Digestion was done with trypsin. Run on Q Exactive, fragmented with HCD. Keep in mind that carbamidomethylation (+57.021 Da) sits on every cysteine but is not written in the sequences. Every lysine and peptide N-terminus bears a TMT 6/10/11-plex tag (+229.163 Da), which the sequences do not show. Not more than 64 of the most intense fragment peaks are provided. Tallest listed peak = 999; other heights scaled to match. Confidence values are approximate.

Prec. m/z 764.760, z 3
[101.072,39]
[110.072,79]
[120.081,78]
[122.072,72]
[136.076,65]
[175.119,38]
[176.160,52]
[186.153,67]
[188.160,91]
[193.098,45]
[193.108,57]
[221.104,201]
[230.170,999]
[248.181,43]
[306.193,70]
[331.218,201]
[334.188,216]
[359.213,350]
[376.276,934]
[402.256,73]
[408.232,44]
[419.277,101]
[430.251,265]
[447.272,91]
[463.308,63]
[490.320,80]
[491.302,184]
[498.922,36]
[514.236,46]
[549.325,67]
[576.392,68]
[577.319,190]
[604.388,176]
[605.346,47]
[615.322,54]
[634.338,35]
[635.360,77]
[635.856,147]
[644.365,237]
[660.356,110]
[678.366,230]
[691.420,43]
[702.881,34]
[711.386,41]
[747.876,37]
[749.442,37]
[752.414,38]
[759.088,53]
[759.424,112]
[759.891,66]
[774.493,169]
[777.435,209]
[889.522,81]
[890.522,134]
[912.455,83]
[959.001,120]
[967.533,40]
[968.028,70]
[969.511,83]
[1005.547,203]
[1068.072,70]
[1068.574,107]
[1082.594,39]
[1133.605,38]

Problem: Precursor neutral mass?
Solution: 2291.258 Da; that is (m/z − 1.00728) times 3.

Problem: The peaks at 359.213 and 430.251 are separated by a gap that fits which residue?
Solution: The gap amounts to 71.038; the matching residue is alanine (A) at residue mass 71.037.

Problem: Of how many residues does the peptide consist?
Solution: Peptide length = 16 residues.

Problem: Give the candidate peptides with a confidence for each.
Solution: EAFTVIDQNRDGIIDK (prob. 99%)

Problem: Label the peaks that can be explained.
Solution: 101.072 -> Imm-Q; 120.081 -> Imm-F; 230.170 -> tag ion; 331.218 -> a1; 359.213 -> b1; 376.276 -> y1; 402.256 -> a2; 430.251 -> b2; 491.302 -> y2; 514.236 -> internal-DQNR; 549.325 -> a3; 577.319 -> b3; 604.388 -> y3; 635.360 -> y9-18^2; 635.856 -> y9-17^2; 644.365 -> y9^2; 660.356 -> b4-18; 678.366 -> b4; 749.442 -> a5; 759.088 -> prec-17^3; 759.424 -> b5-18; 759.891 -> b11^2; 774.493 -> y5; 777.435 -> b5; 889.522 -> y6; 890.522 -> b6; 959.001 -> b15^2; 967.533 -> y15^2; 968.028 -> y15^2 13C; 1005.547 -> b7; 1133.605 -> b8

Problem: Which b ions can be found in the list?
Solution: b1, b2, b3, b4, b5, b6, b7, b8, b11 and b15.

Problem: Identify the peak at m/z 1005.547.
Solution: Ion b7 is the peak at m/z 1005.547: the first 7 residues (EAFTVID), charge 1+.

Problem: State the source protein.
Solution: Myosin regulatory light chain 11 (Myl11, P97457), residues 32 to 47; it is shared, with other genes numbering 1.

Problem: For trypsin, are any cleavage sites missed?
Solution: 1, located after R10.